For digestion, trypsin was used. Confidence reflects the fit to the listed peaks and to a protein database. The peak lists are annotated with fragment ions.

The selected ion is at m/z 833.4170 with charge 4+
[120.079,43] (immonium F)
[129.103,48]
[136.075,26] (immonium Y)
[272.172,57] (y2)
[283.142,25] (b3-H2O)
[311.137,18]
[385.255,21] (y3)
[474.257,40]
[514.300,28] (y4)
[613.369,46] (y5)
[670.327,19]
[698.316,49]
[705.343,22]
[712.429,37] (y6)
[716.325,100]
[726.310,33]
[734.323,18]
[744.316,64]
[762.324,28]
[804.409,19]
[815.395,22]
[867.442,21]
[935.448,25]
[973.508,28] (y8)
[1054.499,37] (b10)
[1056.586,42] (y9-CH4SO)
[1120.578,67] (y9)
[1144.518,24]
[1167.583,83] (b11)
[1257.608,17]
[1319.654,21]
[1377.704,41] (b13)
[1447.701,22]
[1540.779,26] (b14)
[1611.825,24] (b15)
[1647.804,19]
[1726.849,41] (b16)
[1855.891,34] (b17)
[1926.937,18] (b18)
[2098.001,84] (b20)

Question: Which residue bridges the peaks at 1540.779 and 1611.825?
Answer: Measured gap 71.046 versus residue mass 71.037: a match to alanine (A).

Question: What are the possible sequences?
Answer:
  DGKPVSAFHDIPLYADEANGIFNM[+15.9949]VVEIPR, 0.99